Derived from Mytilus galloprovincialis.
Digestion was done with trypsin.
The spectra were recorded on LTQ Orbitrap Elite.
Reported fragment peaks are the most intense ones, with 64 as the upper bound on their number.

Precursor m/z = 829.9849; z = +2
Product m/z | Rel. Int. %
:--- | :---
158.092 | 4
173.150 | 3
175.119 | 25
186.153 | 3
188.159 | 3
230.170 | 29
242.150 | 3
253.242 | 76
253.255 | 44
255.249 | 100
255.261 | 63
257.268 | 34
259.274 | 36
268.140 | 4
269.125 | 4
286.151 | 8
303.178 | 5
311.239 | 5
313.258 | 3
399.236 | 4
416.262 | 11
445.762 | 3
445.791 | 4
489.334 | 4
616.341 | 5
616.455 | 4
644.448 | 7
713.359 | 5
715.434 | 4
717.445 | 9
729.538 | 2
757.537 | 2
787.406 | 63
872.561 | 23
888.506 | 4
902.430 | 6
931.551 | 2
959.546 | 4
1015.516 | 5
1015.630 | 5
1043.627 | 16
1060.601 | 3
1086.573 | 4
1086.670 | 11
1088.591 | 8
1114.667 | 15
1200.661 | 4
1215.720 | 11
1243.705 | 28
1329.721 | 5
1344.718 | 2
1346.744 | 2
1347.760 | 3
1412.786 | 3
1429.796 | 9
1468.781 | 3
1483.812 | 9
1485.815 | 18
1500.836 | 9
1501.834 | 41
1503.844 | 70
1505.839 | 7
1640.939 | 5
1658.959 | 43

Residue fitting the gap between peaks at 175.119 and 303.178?
The gap comes to 128.059. The residue that fits is glutamine (Q), residue mass 128.059.

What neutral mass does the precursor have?
From (m/z − 1.00728) × 2 we get 1657.955 Da.

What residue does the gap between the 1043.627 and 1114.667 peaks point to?
Peak-to-peak difference 71.040; matches alanine (A), residue mass 71.037.

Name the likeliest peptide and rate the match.
[TMT6plex]-GK[TMT6plex]LDGNAELQR
Estimated confidence: 99%

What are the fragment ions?
y1-NH3+ (158.092), y1+ (175.119), whole tag (230.170), y2-NH3+ (286.151), y2+ (303.178), y3-NH3+ (399.236), y3+ (416.262), y5+ (616.341), a2+ (616.455), b2+ (644.448), y6-NH3+ (713.359), a3+ (729.538), b3+ (757.537), y7+ (787.406), b4+ (872.561), y8+ (902.430), y9+ (1015.516), a6+ (1015.630), b6+ (1043.627), a7+ (1086.670), b7+ (1114.667), b8+ (1243.705), p+ (1658.959)

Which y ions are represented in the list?
y1, y2, y3, y5, y7, y8 and y9.

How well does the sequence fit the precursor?
Theory gives m/z 829.9831; the error is then +2.1 ppm.

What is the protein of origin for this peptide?
Isocitrate dehydrogenase [NADP] (MGAL_10B004483, I1VYX3), residues 381 to 391.

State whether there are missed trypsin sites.
1 left uncut: after K2.